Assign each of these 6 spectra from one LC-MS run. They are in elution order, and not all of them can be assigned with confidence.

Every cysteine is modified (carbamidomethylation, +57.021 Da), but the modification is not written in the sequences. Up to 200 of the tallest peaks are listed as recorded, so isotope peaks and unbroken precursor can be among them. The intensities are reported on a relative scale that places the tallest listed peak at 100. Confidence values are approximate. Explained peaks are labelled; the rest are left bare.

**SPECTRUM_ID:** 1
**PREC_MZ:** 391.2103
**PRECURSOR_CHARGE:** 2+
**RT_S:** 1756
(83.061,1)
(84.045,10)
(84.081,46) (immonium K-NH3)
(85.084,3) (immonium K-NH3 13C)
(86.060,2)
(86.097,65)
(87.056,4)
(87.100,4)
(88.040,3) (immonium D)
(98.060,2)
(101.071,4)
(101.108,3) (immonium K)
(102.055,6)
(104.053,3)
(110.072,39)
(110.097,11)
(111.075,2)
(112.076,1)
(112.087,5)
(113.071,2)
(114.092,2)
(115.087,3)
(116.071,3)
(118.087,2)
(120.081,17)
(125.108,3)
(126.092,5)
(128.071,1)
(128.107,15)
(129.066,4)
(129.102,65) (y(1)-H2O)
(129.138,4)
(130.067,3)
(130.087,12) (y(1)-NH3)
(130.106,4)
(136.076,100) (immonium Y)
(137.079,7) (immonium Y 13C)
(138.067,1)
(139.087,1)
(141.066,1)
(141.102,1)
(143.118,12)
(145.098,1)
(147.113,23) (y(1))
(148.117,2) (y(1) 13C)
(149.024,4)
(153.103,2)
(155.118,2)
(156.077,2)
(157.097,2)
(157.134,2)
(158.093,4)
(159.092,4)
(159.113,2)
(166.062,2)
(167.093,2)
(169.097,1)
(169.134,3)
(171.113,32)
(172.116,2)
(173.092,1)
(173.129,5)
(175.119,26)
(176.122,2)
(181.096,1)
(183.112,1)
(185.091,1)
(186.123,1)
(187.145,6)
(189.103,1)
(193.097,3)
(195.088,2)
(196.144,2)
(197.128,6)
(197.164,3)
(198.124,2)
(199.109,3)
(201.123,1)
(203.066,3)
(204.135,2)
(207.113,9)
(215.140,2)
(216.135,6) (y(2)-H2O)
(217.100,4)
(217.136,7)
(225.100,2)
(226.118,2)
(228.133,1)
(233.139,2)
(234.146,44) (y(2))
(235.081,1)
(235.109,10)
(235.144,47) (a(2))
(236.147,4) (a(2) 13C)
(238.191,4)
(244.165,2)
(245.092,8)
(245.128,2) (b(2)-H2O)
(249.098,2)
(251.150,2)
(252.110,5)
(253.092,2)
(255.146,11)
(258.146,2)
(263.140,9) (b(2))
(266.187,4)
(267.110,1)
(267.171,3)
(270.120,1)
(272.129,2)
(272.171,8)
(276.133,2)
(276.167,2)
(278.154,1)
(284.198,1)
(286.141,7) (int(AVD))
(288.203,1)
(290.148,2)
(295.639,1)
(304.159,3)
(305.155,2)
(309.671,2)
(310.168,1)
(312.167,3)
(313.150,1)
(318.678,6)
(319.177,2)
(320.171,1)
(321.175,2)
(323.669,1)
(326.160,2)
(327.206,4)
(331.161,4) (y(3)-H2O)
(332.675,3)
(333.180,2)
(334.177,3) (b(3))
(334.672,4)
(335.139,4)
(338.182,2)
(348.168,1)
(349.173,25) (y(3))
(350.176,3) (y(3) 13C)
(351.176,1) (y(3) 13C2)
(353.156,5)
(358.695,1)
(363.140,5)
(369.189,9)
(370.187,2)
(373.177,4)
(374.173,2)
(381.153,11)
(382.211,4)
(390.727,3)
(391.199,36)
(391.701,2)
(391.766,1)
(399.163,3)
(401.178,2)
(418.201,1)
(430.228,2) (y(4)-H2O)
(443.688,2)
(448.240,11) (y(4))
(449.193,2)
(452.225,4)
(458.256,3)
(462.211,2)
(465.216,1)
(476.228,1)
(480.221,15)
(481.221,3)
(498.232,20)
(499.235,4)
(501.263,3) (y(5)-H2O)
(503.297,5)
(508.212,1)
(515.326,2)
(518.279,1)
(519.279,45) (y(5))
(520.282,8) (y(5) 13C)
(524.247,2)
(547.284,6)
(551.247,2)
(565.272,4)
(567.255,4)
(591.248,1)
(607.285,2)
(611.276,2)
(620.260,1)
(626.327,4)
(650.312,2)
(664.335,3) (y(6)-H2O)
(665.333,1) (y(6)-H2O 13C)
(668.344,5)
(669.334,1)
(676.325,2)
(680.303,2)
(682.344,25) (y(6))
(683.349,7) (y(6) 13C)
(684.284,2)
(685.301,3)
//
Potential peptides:
  VYAVDSK (prob. 0.98)
Chemical formula: C35H56N8O12; Theoretical neutral mass: 780.4018 Da; Share of listed intensity explained: 41%; Bonds covered: 6 of 6

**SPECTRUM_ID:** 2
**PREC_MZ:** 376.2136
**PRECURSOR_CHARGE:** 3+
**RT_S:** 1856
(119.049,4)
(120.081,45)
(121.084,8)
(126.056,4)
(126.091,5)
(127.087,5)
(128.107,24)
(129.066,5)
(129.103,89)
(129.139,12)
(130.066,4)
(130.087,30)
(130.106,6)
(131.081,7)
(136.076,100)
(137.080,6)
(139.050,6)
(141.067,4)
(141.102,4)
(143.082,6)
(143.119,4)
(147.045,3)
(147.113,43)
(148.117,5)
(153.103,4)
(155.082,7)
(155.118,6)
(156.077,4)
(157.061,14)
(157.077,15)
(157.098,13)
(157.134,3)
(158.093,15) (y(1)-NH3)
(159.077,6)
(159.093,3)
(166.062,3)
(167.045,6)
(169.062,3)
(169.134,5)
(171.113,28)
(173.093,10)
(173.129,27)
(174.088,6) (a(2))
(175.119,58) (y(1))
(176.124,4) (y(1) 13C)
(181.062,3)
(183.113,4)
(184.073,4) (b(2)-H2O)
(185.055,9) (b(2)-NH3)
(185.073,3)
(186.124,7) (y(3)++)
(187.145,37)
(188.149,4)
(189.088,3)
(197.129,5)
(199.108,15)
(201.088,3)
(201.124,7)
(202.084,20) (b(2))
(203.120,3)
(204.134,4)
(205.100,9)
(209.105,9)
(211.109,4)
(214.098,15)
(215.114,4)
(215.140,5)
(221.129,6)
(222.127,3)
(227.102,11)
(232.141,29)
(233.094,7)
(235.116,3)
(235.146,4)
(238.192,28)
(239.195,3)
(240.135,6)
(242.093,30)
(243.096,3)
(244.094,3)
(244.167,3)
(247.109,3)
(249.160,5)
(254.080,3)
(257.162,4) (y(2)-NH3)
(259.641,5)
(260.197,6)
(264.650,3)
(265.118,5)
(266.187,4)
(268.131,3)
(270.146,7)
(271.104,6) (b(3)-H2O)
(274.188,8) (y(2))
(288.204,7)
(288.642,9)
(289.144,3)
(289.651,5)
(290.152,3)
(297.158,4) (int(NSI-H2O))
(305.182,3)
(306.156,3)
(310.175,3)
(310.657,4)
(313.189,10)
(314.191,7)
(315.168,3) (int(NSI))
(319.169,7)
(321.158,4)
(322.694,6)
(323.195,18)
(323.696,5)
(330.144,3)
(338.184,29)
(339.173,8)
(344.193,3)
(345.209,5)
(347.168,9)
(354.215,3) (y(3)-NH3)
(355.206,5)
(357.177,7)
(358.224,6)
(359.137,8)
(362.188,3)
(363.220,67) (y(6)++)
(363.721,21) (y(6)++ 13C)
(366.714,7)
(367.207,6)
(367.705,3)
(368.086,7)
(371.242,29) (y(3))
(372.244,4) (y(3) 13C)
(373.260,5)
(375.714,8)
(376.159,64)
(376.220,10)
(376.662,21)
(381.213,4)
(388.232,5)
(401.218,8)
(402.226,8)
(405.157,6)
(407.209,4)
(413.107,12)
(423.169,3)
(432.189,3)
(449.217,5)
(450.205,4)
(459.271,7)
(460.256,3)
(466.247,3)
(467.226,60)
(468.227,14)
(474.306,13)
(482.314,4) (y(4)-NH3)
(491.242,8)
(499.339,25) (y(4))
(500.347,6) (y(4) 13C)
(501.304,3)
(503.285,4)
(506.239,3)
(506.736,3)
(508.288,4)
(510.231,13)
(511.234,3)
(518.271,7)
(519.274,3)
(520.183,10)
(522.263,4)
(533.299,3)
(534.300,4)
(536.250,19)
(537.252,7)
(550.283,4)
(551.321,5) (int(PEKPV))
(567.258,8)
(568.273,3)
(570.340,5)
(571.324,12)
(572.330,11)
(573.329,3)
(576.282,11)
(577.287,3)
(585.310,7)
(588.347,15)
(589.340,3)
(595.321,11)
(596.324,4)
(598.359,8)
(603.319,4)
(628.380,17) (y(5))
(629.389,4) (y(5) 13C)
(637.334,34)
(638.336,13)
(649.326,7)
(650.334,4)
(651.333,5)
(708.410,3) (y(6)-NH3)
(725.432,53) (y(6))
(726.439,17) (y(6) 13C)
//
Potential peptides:
  SNSIPEKPVR (prob. 0.95)
Chemical formula: C48H83N15O16; Theoretical neutral mass: 1125.6142 Da; Share of listed intensity explained: 20%; Bonds covered: 7 of 9; Protein: Drebrin-like protein (A0A8R2M0I3); Position in protein: 278-287

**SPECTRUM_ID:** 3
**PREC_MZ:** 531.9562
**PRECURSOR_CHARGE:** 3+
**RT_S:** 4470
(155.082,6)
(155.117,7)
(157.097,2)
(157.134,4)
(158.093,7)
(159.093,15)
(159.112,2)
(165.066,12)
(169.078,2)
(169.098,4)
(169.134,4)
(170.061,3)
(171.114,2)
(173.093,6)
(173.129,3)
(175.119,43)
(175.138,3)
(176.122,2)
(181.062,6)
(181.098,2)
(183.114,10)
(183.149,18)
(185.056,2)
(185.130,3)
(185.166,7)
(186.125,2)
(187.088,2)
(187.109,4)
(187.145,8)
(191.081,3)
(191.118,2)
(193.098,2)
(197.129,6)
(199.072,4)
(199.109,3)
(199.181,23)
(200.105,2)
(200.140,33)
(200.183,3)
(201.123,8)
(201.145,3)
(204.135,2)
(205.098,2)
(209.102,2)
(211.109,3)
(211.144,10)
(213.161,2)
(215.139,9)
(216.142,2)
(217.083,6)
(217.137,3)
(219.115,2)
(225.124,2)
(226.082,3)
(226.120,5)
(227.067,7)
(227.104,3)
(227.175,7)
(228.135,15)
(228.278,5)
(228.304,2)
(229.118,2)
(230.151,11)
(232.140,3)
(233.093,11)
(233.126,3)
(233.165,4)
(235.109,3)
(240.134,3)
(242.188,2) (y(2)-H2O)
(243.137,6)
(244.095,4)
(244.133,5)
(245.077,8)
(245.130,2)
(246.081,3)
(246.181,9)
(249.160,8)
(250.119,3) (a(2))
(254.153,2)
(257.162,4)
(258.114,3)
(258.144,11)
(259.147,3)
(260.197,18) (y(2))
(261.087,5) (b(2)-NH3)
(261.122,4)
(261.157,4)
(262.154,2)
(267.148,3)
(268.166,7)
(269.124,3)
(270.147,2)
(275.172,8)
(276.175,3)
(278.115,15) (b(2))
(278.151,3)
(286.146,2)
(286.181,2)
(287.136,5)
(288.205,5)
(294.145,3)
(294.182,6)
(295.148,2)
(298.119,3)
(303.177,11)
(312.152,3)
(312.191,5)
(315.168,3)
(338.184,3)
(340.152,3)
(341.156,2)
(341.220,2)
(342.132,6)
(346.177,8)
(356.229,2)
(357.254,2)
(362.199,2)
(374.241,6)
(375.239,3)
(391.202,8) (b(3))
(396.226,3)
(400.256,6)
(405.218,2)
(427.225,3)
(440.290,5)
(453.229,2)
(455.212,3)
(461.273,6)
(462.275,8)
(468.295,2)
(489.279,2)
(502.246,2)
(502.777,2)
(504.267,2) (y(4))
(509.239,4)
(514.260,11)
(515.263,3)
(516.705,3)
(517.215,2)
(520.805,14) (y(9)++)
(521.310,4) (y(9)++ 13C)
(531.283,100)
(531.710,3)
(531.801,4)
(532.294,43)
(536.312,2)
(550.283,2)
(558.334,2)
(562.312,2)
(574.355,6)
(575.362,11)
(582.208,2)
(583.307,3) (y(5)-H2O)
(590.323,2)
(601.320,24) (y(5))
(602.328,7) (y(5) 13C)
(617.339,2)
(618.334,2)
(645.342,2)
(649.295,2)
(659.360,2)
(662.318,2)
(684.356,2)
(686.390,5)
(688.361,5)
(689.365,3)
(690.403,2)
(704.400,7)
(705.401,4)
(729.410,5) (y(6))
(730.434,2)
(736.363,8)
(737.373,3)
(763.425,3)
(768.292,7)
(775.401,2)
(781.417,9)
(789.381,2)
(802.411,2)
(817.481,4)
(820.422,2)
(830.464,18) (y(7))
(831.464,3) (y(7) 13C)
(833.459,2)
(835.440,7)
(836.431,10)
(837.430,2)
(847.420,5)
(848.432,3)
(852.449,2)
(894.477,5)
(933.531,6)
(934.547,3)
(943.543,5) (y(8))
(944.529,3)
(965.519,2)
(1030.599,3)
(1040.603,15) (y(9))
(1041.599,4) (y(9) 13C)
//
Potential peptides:
  YNLYPITKPEDLK (prob. 0.99)
Chemical formula: C75H116N16O22; Theoretical neutral mass: 1592.8450 Da; Share of listed intensity explained: 13%; Bonds covered: 9 of 12

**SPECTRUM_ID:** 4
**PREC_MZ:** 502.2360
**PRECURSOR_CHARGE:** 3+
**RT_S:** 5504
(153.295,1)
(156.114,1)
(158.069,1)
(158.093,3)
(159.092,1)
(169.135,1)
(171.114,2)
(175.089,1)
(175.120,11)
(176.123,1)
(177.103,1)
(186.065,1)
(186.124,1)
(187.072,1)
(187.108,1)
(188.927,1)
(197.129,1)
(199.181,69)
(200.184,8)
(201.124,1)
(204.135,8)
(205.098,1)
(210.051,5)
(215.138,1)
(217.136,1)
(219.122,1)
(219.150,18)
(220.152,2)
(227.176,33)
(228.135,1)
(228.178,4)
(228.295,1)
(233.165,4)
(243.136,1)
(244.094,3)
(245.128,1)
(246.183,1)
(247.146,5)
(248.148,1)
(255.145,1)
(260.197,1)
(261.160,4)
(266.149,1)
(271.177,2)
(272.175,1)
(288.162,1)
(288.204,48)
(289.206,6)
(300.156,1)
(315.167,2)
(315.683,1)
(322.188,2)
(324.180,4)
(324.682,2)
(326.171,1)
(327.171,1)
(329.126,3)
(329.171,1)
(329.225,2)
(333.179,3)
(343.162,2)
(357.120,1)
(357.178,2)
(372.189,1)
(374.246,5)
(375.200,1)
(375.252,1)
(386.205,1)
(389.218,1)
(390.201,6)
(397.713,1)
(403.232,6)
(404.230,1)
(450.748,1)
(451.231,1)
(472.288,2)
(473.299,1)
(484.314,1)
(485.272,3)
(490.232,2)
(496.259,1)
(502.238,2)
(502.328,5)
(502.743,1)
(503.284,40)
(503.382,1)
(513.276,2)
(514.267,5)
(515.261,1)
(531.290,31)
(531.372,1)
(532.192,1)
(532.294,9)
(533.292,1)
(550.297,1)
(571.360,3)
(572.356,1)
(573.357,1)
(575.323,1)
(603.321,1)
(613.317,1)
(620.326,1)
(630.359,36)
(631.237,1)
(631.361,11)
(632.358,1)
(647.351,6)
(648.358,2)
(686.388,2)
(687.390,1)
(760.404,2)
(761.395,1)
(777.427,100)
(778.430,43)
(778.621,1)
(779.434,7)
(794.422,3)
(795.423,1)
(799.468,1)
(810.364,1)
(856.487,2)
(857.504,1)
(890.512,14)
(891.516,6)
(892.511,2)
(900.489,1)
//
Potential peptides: no reliable match
Some peaks fit a peptide that may have been co-isolated: FGLDVSLPR, 2+, precursor 502.28. Ions: y(1) 175.120, b(2) 205.098, y(4) 472.288, y(5) 571.360, y(6) 686.388, y(7) 799.468, y(8) 856.487

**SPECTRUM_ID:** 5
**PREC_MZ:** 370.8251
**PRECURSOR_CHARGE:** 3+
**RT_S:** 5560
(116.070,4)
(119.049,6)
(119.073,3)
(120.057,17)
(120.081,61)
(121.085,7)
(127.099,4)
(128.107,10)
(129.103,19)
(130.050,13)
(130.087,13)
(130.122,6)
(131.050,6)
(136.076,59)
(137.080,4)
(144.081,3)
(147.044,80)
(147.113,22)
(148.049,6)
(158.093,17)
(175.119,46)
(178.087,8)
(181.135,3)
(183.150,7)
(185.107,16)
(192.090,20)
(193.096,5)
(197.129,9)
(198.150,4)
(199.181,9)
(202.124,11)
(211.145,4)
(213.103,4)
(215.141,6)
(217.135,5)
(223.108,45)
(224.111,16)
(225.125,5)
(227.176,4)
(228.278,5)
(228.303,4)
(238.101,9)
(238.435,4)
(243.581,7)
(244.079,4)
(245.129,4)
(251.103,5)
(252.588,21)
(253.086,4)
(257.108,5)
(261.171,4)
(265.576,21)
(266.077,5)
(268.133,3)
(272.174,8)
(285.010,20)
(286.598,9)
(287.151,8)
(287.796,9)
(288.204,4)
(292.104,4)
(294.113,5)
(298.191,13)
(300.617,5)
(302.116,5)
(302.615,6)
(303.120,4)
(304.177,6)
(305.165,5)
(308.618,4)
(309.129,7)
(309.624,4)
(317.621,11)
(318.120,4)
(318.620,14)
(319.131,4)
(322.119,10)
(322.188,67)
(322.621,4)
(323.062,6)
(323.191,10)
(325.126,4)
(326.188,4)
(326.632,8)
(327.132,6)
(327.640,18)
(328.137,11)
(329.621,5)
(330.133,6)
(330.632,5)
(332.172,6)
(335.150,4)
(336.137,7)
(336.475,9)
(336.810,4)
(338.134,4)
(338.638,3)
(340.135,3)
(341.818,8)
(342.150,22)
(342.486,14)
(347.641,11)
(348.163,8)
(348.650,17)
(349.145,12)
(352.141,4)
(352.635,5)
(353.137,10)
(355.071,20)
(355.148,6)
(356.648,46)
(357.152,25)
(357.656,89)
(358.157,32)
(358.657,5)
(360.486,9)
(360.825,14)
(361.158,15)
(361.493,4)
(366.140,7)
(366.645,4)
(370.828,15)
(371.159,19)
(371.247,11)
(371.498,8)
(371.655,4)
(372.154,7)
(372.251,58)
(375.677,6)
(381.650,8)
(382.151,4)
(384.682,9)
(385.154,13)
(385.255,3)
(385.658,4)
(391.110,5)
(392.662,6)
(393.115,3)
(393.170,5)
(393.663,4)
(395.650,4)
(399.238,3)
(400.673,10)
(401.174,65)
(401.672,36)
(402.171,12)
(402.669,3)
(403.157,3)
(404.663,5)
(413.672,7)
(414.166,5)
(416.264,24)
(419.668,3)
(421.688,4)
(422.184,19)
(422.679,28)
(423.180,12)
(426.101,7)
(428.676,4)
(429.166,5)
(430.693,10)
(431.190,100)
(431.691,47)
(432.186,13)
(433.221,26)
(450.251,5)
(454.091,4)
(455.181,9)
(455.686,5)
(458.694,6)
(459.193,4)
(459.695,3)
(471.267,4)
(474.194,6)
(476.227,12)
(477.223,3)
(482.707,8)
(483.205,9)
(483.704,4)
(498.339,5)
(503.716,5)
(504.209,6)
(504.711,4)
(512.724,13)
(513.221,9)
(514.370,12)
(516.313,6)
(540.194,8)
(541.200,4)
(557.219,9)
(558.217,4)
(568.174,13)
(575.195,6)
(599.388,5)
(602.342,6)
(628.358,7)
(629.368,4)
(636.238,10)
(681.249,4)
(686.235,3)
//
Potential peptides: not identified

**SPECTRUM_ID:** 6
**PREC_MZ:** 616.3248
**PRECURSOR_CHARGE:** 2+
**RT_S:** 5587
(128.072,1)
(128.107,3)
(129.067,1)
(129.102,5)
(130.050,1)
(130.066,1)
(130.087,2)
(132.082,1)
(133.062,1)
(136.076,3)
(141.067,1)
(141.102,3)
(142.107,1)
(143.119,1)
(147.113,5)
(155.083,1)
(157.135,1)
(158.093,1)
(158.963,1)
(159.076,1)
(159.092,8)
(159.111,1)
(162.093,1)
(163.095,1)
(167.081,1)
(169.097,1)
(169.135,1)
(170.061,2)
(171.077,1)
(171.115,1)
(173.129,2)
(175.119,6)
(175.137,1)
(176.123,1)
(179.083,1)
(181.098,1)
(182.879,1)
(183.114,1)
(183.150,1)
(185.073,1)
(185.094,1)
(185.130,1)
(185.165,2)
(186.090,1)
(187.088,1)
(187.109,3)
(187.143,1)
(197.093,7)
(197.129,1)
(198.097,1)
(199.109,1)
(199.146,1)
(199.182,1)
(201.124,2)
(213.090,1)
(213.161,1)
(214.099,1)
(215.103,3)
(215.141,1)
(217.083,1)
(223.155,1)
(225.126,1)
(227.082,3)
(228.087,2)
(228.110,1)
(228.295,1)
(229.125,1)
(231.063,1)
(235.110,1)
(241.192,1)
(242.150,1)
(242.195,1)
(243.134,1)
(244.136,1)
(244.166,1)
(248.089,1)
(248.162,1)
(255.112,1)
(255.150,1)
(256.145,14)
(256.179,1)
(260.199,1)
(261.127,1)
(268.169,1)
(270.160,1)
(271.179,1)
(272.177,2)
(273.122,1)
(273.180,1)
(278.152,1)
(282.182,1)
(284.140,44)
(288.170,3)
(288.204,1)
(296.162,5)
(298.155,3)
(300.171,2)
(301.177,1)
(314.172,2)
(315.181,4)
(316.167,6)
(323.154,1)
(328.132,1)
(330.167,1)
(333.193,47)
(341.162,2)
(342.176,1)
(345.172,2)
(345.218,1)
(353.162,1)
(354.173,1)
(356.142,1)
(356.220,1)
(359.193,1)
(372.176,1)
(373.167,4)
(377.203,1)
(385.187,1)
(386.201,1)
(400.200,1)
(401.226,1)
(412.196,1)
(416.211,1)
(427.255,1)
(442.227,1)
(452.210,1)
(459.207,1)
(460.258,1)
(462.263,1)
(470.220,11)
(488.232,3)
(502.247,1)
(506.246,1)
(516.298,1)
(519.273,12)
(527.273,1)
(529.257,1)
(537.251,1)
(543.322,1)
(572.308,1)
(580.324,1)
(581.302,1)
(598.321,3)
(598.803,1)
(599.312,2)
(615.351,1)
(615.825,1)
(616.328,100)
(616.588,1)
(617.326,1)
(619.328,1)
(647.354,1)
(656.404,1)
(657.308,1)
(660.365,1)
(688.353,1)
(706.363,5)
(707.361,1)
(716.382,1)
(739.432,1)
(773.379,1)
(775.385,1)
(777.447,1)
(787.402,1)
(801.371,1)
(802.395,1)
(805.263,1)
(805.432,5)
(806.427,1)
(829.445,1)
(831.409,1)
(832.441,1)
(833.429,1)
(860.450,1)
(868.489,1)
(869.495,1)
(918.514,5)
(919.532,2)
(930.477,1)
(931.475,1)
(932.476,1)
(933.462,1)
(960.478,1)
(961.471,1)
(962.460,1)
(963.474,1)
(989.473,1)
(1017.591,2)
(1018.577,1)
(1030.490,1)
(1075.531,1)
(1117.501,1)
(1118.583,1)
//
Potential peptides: no peptide assigned

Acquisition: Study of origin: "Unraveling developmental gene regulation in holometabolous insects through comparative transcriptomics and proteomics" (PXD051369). This one is from Bombyx mori. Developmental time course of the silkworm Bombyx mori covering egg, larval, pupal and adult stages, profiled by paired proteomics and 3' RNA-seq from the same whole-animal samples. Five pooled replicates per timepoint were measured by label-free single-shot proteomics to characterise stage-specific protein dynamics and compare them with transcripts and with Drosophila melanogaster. Experimental condition: material: whole animal; time: pupa, day 3 post-pupation; stage: pupa. The peptides result from digestion with trypsin. Note that the data were acquired on Orbitrap Exploris 480 with HCD fragmentation.